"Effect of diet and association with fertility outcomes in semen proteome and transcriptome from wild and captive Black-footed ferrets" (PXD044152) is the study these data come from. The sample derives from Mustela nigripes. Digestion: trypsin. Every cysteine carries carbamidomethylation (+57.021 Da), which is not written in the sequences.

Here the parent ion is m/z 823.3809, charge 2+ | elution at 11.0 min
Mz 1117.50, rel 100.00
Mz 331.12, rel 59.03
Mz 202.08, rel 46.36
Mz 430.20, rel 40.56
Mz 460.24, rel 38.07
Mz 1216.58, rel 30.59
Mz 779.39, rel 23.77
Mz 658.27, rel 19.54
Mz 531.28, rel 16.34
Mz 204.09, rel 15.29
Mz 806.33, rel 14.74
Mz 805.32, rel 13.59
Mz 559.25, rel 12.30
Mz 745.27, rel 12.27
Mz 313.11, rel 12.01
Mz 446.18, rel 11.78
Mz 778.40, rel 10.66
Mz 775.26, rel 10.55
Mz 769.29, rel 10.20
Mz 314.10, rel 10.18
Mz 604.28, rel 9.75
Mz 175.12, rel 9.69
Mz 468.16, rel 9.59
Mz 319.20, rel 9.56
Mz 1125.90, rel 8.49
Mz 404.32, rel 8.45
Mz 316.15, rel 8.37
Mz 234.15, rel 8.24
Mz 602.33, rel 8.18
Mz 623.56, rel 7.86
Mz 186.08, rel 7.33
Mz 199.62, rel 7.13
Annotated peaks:
  234.15 y2 +SK
  460.24 y4 +PE
  531.28 y5 +A
  1117.50 y11
  559.25 y11^2
  1216.58 y12 +V
  202.08 b2 +NS
  331.12 b3 +E
  430.20 b4 +V
  313.11 b3-18
  314.10 b3-17
  316.15 internal-SEV
Likeliest peptide: NSEVVPSDSEAAPESK (confidence 90%)
Mods: none
Chemical formula: C67H108N18O30
Theoretical neutral mass: 1644.7479 Da
Precursor mass error: -0.4 ppm
Matched intensity: 63%
Bond coverage: 7 of 15
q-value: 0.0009
Neutral mass: 1644.747 Da
Order not fixed by the main ion series: N1-S2, P6-A11, P13-E14, S15-K16